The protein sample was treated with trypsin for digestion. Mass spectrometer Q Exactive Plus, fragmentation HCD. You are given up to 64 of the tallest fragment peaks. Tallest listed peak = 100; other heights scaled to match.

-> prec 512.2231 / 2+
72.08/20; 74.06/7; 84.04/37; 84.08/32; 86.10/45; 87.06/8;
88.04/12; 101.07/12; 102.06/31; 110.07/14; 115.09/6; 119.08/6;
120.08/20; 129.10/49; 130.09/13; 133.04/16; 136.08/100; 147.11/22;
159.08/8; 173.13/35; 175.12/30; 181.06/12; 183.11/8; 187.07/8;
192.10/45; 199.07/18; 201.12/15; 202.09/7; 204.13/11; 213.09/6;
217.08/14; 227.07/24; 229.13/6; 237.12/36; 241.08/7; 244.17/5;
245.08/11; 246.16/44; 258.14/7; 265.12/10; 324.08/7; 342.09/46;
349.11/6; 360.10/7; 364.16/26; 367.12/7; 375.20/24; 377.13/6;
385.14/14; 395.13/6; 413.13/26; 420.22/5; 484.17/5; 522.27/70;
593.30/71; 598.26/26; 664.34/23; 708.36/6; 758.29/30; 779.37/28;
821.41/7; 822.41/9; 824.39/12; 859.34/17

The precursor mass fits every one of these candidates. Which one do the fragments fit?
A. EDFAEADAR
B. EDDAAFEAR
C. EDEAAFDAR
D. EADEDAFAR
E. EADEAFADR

It is B, EDDAAFEAR.

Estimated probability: 99%
Assigned peaks:
84.04	imm. E-18
88.04	imm. D
102.06	a1
120.08	imm. F
175.12	y1
217.08	a2
227.07	b2-18
229.13	y2-17
245.08	b2
246.16	y2
342.09	b3-18
360.10	b3
375.20	y3
413.13	b4-18
484.17	b5-18
522.27	y4
593.30	y5
664.34	y6
779.37	y7
Probably mixed in: YTC(cam)SFC(cam)GK/2 at m/z 511.71, with y1 147.11, y2 204.13, b2 265.12, y3 364.16, y5 598.26, y6 758.29, y7 859.34